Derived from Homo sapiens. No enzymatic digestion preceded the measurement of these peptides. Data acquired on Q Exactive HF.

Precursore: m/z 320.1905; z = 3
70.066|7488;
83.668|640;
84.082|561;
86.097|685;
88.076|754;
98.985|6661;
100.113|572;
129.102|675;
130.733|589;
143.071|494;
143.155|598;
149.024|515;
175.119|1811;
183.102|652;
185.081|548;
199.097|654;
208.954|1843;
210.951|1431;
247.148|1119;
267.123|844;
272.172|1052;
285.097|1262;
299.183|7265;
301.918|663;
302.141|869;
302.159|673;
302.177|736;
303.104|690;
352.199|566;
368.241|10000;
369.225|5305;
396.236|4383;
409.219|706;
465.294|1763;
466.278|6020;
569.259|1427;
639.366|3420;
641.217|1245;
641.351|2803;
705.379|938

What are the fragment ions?
ion	m/z
y2	272.172
y3	369.225
y4	466.278
b3	299.183
b4	396.236
b5²⁺	247.148
y3-NH3	352.199
a4	368.241
immonium P	70.066

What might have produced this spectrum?
1) ARAPPPPRP: confident

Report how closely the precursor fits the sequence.
That is an error of -1.2 ppm, since the calculated m/z is 320.1909.